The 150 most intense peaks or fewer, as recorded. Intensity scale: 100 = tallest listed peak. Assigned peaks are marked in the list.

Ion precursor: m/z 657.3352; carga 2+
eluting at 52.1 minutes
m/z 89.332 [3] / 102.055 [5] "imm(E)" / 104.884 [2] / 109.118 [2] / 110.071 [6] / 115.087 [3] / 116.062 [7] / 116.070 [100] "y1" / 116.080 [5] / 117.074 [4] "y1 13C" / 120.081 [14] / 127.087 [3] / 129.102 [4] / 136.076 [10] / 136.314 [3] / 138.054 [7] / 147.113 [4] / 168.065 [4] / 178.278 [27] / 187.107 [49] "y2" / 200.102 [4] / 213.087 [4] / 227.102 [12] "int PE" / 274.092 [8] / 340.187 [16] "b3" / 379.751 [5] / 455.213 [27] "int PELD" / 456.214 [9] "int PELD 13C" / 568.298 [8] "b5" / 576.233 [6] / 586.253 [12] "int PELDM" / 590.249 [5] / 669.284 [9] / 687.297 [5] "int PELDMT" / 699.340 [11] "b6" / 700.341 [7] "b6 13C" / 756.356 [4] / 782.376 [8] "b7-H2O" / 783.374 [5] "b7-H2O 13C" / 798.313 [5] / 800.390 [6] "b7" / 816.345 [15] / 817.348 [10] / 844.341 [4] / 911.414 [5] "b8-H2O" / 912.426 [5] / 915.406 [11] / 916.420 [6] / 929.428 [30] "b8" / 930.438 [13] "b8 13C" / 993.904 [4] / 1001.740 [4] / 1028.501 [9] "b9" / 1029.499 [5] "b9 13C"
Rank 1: IPELDMTEVVAP
How sure: near certain
Chemical formula: C58H96N12O20S
Theoretical neutral mass: 1312.6585 Da
Precursor error: -2.0 ppm
Bonds covered: 8 of 11
Protein: Prosaposin (PSAP, P07602)
Observed mass: 1312.656 Da
Order not shown by the fragments: I1-E3, L4-D5

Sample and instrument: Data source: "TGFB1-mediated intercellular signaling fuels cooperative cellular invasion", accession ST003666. The sample was prepared from Homo sapiens. The sample: material: conditioned medium; strain: follower subpopulation. Digestion protease: trypsin. Acquisition: HCD on Thermo Orbitrap Fusion Lumos Tribrid.